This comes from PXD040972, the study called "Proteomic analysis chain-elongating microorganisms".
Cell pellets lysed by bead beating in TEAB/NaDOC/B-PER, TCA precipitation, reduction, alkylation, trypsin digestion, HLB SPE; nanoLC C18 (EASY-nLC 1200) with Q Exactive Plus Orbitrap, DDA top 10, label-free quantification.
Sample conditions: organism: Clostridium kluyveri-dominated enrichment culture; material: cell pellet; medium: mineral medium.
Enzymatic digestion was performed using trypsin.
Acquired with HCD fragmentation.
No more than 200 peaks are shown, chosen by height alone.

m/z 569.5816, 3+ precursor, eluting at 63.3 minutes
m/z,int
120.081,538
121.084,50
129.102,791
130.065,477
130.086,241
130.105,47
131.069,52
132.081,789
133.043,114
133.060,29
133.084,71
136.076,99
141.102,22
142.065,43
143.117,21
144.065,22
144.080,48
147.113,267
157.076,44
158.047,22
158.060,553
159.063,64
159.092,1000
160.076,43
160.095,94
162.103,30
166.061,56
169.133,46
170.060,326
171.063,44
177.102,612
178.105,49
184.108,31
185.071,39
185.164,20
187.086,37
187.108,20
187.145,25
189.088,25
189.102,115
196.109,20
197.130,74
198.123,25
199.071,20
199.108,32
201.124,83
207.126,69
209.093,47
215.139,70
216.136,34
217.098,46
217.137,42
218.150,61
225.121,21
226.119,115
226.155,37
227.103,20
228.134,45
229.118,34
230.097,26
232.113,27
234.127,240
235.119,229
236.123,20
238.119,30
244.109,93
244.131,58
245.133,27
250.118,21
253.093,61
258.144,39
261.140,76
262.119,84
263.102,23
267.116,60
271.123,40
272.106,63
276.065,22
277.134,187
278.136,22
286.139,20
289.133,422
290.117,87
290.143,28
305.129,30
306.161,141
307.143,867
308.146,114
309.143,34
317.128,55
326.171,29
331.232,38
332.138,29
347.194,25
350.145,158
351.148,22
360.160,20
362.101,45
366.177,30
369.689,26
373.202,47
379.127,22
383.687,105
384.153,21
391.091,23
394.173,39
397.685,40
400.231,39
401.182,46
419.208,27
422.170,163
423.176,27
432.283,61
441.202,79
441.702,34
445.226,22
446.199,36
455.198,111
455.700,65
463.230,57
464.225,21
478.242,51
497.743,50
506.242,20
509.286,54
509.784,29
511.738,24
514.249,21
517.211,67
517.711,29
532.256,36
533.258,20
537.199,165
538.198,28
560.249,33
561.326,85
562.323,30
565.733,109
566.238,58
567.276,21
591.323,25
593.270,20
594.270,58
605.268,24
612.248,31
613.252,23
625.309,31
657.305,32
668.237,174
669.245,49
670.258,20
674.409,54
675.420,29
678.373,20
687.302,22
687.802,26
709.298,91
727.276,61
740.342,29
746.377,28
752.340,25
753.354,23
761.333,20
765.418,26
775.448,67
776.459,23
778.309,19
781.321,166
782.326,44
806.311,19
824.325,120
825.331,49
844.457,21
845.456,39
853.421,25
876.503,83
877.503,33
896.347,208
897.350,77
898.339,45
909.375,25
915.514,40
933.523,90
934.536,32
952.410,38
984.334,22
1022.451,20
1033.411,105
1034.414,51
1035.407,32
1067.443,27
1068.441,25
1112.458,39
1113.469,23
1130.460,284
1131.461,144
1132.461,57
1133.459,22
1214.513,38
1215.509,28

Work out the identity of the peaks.
120.081 [immonium F]; 121.084 [immonium F isotope]; 129.102 [y1-H2O]; 130.086 [y1-NH3]; 130.105 [y1-H2O isotope]; 133.043 [immonium C(cam)]; 147.113 [y1]; 159.092 [immonium W]; 160.095 [immonium W isotope]; 289.133 [y2-H2O]; 290.117 [y2-NH3]; 306.161 [a2]; 307.143 [y2]; 308.146 [y2 isotope]; 350.145 [int. PHN[Deamidated]]; 351.148 [int. PHN[Deamidated] isotope]; 360.160 [int. N[Deamidated]LM]; 362.101 [int. MDD]; 366.177 [int. HN[Deamidated]L]; 391.091 [int. DDC[Carbamidomethyl]]; 397.685 [b6-NH3^2]; 422.170 [y3]; 423.176 [y3 isotope]; 455.198 [b7-NH3^2]; 455.700 [b7-NH3^2 isotope]; 463.230 [int. PHN[Deamidated]L]; 478.242 [int. DKPH]; 511.738 [b8-NH3^2]; 517.211 [y8^2]; 517.711 [y8^2 isotope]; 537.199 [y4]; 538.198 [y4 isotope]; 560.249 [b4-NH3]; 565.733 [y9^2]; 566.238 [y9^2 isotope]; 594.270 [int. PHN[Deamidated]LM]; 657.305 [b5-NH3]; 668.237 [y5]; 669.245 [y5 isotope]; 709.298 [int. PHN[Deamidated]LMD]; 781.321 [y6]; 782.326 [y6 isotope]; 896.347 [y7]; 897.350 [y7 isotope]; 1033.411 [y8]; 1034.414 [y8 isotope]; 1112.458 [y9-H2O]; 1113.469 [y9-H2O isotope]; 1130.460 [y9]; 1131.461 [y9 isotope]; 1132.461 [y9 2nd isotope]; 1133.459 [y9 3rd isotope]

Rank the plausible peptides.
WFDKPHN[Deamidated]LMDDC[Carbamidomethyl]K
Reliability: 99%